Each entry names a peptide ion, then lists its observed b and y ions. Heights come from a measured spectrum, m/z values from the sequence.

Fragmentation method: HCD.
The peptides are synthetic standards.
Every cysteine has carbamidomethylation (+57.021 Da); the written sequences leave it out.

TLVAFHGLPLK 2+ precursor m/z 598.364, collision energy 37
[147.113,588] [y(1)]
[215.139,999] [b(2)]
[260.197,224] [y(2)]
[314.207,190] [b(3)]
[332.711,177] [y(6)²⁺]
[357.250,622] [y(3)]
[385.245,72] [b(4)]
[406.245,108] [y(7)²⁺]
[441.763,69] [y(8)²⁺]
[470.334,79] [y(4)]
[491.298,72] [y(9)²⁺]
[527.355,279] [y(5)]
[664.414,226] [y(6)]
[669.372,38] [b(6)]
[726.393,119] [b(7)]
[811.482,207] [y(7)]
[839.477,255] [b(8)]
[882.520,329] [y(8)]
[981.588,317] [y(9)]
[1049.614,26] [b(10)]

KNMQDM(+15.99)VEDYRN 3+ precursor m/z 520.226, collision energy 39
[133.061,153] [y(1)]
[243.145,64] [b(2)]
[251.626,19] [b(4)²⁺]
[289.162,85] [y(2)]
[374.186,91] [b(3)]
[382.657,14] [b(6)²⁺]
[452.225,999] [y(3)]
[502.244,63] [b(4)]
[567.252,389] [y(4)]
[617.271,382] [b(5)]
[696.295,437] [y(5)]
[764.307,112] [b(6)]
[795.363,163] [y(6)]
[863.375,20] [b(7)]

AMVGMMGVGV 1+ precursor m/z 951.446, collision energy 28
[175.108,90] [y(2)]
[203.085,155] [b(2)]
[274.176,106] [y(3)]
[302.153,93] [b(3)]
[359.175,542] [b(4)]
[462.238,655] [y(5)]
[490.215,999] [b(5)]
[621.256,333] [b(6)]
[678.277,975] [b(7)]
[749.368,441] [y(8)]
[777.346,405] [b(8)]
[834.367,112] [b(9)]